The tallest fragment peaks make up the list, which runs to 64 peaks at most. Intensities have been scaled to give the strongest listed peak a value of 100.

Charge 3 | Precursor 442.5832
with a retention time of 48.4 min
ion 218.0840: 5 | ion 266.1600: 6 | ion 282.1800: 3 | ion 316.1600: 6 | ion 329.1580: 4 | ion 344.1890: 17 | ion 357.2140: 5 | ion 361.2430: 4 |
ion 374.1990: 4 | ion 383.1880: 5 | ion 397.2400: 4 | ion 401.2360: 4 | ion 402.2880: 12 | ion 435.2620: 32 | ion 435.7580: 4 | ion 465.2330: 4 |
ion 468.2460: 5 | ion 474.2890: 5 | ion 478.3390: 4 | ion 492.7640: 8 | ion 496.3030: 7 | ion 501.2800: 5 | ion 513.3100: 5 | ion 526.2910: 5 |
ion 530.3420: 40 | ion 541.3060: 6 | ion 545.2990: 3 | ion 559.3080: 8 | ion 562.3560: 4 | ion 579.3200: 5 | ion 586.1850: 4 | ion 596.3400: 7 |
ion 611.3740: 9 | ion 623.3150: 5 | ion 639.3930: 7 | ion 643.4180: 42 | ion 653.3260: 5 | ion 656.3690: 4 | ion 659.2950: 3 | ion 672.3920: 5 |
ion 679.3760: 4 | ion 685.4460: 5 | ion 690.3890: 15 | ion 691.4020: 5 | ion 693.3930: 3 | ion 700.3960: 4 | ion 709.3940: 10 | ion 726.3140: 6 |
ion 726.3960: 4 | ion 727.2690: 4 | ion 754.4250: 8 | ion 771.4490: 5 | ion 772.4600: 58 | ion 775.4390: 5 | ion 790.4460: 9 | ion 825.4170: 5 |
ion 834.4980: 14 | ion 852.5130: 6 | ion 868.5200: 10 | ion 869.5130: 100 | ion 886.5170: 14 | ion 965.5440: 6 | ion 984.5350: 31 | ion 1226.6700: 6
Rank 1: VELDPEIQKVR
Est. probability: 50%
Other possibilities: VEIDPEIQKVR [50%]
The I/L forms fit the peaks equally well.
Ion assignments (top candidate):
402.2880  y3
530.3420  y4
643.4180  y5
772.4600  y6
869.5130  y7
435.2620  y7++
984.5350  y8
1226.6700  y10
513.3100  y4-NH3
468.2460  int. PEIQ
596.3400  int. PEIQK

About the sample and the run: Sample origin: Homo sapiens. Experimental condition: material: esophageal biopsy. Enzyme used for proteolysis: trypsin. MS/MS acquired on timsTOF Pro 2.